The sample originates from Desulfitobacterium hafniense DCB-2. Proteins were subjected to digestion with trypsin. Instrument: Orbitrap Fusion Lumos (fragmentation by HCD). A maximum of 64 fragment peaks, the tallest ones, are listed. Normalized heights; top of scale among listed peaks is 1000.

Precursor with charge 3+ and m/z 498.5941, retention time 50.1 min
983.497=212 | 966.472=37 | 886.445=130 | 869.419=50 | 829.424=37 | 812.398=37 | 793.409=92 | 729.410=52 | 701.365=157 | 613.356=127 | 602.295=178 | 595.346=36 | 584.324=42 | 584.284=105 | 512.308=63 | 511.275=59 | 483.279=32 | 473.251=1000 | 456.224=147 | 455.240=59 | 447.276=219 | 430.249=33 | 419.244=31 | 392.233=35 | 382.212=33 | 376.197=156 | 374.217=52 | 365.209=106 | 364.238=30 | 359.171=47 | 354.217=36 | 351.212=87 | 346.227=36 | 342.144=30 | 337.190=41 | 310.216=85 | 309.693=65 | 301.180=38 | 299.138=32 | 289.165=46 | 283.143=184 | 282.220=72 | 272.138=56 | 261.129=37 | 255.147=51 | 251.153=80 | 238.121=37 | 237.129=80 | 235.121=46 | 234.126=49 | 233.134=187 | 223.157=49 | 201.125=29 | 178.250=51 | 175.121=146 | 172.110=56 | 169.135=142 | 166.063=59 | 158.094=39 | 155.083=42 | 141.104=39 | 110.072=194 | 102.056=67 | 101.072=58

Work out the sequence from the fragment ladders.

The precursor appears at m/z 498.5941 with charge 3+; its neutral mass is 1492.760 Da.

The y ladder begins at 19.018 (water plus a proton) and is read from the C-terminus:
y1 175.121: +156.103 = R
y2 289.165: +114.044 = N
y3 376.197: +87.032 = S
y4 473.251: +97.054 = P
y5 602.295: +129.044 = E
y6 701.365: +99.070 = V
y7 829.424: +128.059 = Q
y8 886.445: +57.021 = G
y9 983.497: +97.052 = P
From the final y ion to the whole peptide (MH+): 510.27 = an unassigned stretch

b series, read from the N-terminus, starting from a proton (1.007):
b2 261.129: +260.122 = a gap consistent with L/I + M(+15.99), or P + Y
b3 374.217: +113.088 = L/I
b4 511.275: +137.058 = H
b(n) 793.409: +282.134 = an unassigned stretch

Putting the steps together: <gap 260.122>LHPGQVEPSNR. This is not a full sequence. L stands for leucine or isoleucine, which have the same mass.

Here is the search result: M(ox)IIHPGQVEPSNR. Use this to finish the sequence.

260.122 Da is M(ox)I, whose residues add up to 260.119.
Calculated mass 1492.746 Da; observed 1492.760 Da.

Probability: 99%
Ions assigned:
* 101.072 = imm(Q)
* 102.056 = imm(E)
* 110.072 = imm(H)
* 155.083 = internal-PG
* 158.094 = y1-NH3
* 175.121 = y1
* 223.157 = internal-IH-CO
* 233.134 = a2
* 235.121 = internal-HP
* 237.129 = y4++
* 251.153 = internal-IH
* 261.129 = b2
* 272.138 = y2-NH3
* 283.143 = internal-PGQ
* 289.165 = y2
* 299.138 = internal-PSN
* 310.216 = b3-CH4SO
* 359.171 = y3-NH3
* 364.238 = internal-IIH
* 374.217 = b3
* 376.197 = y3
* 382.212 = internal-PGQV
* 447.276 = b4-CH4SO
* 455.240 = y4-H2O
* 456.224 = y4-NH3
* 473.251 = y4
* 483.279 = a4
* 511.275 = b4
* 584.284 = y5-H2O
* 602.295 = y5
* 701.365 = y6
* 729.410 = b7-CH4SO
* 793.409 = b7
* 812.398 = y7-NH3
* 829.424 = y7
* 869.419 = y8-NH3
* 886.445 = y8
* 966.472 = y9-NH3
* 983.497 = y9